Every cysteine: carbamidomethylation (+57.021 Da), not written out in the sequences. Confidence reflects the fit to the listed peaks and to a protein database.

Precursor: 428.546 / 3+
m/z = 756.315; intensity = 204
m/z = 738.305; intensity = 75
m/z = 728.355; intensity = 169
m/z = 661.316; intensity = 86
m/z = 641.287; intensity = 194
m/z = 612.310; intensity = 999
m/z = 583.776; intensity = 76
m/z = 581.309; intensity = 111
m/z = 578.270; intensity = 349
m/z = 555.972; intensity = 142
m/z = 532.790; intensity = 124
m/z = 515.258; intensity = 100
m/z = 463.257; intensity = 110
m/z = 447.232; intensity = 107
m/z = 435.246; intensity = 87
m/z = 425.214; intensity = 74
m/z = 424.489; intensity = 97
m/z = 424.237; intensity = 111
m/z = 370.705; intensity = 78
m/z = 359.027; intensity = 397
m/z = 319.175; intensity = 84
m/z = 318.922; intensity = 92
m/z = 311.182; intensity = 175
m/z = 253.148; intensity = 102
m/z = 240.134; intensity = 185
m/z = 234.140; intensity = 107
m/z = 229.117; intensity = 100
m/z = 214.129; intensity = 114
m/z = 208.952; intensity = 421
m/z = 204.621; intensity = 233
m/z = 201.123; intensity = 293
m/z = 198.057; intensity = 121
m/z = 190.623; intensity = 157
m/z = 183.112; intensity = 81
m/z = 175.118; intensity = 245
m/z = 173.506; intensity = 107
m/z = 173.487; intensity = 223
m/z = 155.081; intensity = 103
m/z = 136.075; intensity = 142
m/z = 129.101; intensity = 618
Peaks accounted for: y1 at 175.12, a2 at 201.12, b2 at 229.12, y7++ at 370.71, y5 at 515.26, y11-H2O++ at 583.78, y6 at 612.31
Possible identities:
1. VEADEKPGPADR | strong, 90%
Mods: none | Molecular formula: C53H86N16O21 | Monoisotopic mass: 1282.6153 Da | Matched intensity: 26% | Backbone bonds with an ion: 5 of 11 | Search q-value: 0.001 | Protein: Isoform 5 of Rho guanine nucleotide exchange factor 1 (Arhgef1, Q61210-5) | Protein positions: 287-298 | Order taken from the database: V1-E2, A3-E5, G8-D11

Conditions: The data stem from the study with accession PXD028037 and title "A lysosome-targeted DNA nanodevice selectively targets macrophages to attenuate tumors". Sample from Mus musculus. The digestion used trypsin. How were the spectra acquired? On Orbitrap Fusion Lumos, using HCD.